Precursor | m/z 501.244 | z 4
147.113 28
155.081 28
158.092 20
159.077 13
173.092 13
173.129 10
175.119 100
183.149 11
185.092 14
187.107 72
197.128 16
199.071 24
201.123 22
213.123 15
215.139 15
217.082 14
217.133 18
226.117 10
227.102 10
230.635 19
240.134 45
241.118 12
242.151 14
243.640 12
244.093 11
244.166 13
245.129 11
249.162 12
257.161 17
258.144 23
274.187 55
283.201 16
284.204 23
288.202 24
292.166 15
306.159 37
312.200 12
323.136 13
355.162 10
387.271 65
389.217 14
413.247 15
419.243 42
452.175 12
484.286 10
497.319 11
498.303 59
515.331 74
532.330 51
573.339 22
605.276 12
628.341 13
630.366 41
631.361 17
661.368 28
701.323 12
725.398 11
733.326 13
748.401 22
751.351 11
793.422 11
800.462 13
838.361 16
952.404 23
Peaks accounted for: y1 = 175.119; y4 = 515.331; y3 = 387.271; y4-NH3 = 498.303; y2 = 274.187; b2-H2O = 240.134; b2 = 258.144; y1-NH3 = 158.092; y2-NH3 = 257.161; b10++ = 605.276; b2-NH3 = 241.118; y4-H2O = 497.319; y6 = 793.422
Possible identities:
  KEPFFHGHDNYDQLVR: probable, 90%
Intensity explained: 34%
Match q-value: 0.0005
From protein: Casein kinase II subunit alpha (Csnk2a1, Q60737)
Observed mass: 2000.947 Da

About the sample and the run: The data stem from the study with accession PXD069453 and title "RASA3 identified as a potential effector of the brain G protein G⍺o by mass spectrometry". organism=Mus musculus. Sample conditions: material: whole brain lysate immunoprecipitate; treatment: anti-Gαo IP, GDP; dose: 100 µM nucleotide; extract: gel plug in-gel tryptic digest. Protein digestion was performed with trypsin. Spectra were acquired on Q Exactive Plus.